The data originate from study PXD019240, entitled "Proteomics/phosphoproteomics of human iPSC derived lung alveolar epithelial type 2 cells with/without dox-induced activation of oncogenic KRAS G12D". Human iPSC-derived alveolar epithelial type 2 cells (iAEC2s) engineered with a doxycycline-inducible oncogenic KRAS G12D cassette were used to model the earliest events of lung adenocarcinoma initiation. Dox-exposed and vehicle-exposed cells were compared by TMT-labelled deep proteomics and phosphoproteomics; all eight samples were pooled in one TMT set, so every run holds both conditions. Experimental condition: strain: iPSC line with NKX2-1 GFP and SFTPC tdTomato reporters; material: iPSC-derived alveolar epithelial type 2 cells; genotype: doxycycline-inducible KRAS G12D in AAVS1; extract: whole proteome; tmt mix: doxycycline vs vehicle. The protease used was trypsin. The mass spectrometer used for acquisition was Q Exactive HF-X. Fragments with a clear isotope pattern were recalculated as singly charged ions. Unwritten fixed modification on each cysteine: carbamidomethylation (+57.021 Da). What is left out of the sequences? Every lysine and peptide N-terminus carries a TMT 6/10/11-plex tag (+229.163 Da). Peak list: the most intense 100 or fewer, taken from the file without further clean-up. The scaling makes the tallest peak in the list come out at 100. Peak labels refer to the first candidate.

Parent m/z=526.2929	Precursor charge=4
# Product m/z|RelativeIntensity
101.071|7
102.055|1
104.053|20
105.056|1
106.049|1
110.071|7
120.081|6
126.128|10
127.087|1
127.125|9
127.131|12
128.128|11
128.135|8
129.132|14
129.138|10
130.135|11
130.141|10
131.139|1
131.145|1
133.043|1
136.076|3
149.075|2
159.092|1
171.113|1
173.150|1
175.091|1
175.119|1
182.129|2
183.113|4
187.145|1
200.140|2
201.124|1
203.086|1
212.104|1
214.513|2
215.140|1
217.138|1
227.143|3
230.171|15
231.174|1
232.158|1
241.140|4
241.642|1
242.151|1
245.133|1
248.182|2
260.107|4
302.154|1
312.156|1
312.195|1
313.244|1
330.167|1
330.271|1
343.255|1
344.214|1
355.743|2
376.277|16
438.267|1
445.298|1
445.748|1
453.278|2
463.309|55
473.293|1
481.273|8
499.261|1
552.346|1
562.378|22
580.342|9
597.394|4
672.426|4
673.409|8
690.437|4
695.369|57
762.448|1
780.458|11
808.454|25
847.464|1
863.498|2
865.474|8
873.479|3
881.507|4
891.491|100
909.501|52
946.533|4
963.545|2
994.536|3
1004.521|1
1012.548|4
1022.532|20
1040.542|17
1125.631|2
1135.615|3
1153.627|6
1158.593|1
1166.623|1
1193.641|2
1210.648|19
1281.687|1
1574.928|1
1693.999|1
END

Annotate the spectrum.
imm. Q (101.07) | imm. M (104.05) | imm. M 13C (105.06) | imm. H (110.07) | reporter ion (126.13) | reporter ion (127.13) | reporter ion (127.13) | reporter ion (128.13) | reporter ion (128.14) | reporter ion (129.13) | reporter ion (129.14) | reporter ion (130.14) | reporter ion (130.14) | reporter ion (131.14) | reporter ion (131.15) | int(LG) (171.11) | int(AM-CO) (175.09) | int(LT-CO) (187.15) | int(AM) (203.09) | int(LT) (215.14) | int(ML-CO) (217.14) | cleaved tag (230.17) | cleaved tag 13C (231.17) | y2²⁺ (232.16) | b3²⁺ (241.14) | b3²⁺ 13C (241.64) | int(LGA) (242.15) | int(ML) (245.13) | int(MQ) (260.11) | int(MLG) (302.15) | int(DLT-H2O) (312.16) | int(DLT) (330.17) | b2 (344.21) | y1 (376.28) | y2-H2O (445.30) | a3 (453.28) | y2 (463.31) | b3 (481.27) | a4 (552.35) | y3 (562.38) | b4 (580.34) | y4-H2O (672.43) | y4-NH3 (673.41) | y4 (690.44) | b5 (695.37) | a6 (780.46) | b6 (808.45) | a7 (881.51) | b7-H2O (891.49) | b7 (909.50) | a8 (1012.55) | b8-H2O (1022.53) | b8 (1040.54) | a9 (1125.63) | b9-H2O (1135.62) | b9 (1153.63) | b10 (1210.65) | b11 (1281.69)

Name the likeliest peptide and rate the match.
GGHVDLTMLGAMQVSK (0.99)

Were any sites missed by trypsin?
The peptide contains none.

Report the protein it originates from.
Succinyl-CoA:3-ketoacid coenzyme A transferase 1, mitochondrial (OXCT1, P55809), residues 391 to 406.

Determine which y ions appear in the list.
y1, y2, y3 and y4.

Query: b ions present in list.
b2, b3, b4, b5, b6, b7, b8, b9, b10 and b11.